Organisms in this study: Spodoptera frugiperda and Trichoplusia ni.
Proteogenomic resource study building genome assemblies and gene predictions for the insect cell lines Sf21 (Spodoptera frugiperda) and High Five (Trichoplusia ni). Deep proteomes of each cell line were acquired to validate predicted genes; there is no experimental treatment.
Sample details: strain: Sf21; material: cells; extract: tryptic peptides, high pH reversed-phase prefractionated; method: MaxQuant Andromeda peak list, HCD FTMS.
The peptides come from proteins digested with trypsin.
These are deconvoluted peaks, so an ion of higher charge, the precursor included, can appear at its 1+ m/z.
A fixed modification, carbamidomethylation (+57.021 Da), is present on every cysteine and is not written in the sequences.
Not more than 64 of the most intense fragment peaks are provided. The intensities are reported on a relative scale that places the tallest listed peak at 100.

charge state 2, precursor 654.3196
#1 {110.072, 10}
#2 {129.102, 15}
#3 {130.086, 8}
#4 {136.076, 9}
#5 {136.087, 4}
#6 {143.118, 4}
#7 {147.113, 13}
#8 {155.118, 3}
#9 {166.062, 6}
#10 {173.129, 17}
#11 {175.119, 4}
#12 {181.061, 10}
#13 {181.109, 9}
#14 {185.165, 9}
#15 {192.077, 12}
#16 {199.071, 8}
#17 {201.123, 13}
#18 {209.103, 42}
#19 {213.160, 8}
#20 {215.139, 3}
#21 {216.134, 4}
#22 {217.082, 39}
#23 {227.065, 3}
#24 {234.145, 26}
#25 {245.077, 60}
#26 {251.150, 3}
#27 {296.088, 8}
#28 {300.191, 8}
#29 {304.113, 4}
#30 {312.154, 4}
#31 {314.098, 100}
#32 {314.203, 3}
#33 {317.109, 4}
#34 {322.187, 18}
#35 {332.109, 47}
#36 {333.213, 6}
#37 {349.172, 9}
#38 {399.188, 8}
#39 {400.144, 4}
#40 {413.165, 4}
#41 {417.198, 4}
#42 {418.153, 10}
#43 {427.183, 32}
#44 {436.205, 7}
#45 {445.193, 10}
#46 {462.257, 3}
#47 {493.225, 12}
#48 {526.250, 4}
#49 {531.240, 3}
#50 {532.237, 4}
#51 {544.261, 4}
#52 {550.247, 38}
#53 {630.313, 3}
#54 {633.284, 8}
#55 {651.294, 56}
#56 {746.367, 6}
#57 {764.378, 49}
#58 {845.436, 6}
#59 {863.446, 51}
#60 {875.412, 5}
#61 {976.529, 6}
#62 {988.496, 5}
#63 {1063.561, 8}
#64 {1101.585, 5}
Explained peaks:
- y1-H2O, 129.102
- y1-NH3, 130.086
- y1, 147.113
- int(SI-CO), 173.129
- int(IV-CO), 185.165
- int(SI), 201.123
- int(IV), 213.160
- int(IT), 215.139
- y2-H2O, 216.134
- a2, 217.082
- b2-H2O, 227.065
- y2, 234.145
- b2, 245.077
- int(SIV), 300.191
- a3, 304.113
- b3-H2O, 314.098
- int(GGSD), 317.109
- b3, 332.109
- y3, 349.172
- a4, 417.198
- b4-H2O, 427.183
- y4, 436.205
- b4, 445.193
- y5, 493.225
- b5-H2O, 526.250
- y6-H2O, 532.237
- b5, 544.261
- y6, 550.247
- y7-H2O, 633.284
- y7, 651.294
- y8-H2O, 746.367
- y8, 764.378
- y9-H2O, 845.436
- y9, 863.446
- y10, 976.529
- y11, 1063.561
Suggested sequence: DESIVITGGSDSK, probability 99%
Precursor error: -0.5 ppm
Intensity explained: 76%
Bond coverage: 11 of 12
Measured neutral mass: 1306.625 Da